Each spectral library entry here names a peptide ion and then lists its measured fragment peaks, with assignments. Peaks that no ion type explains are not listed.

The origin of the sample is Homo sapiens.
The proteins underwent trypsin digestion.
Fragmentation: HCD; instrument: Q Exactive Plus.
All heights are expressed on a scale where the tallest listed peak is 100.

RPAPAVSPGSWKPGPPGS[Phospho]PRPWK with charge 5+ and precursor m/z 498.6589
127.087 17 internal-PG-CO
129.102 100 y1-H2O+
130.086 14 y1-NH3+
147.112 13 y1+
155.081 26 internal-PG
159.091 31 Imm-W
203.118 21 b4-NH3++
211.628 11 b4++
242.112 10 internal-SPG
254.160 16 b2+
325.198 19 b3+
342.203 34 y5++
465.293 28 a5+
493.288 73 b5+
502.276 18 y9-H3PO4++
530.787 8 y10-H3PO4++
551.264 11 y9++
564.360 30 a6+
579.316 17 y11-H3PO4++
592.354 41 b6+
679.385 11 b7+
683.397 20 y5+
906.496 16 y8-H3PO4+
Posterior probability: 99%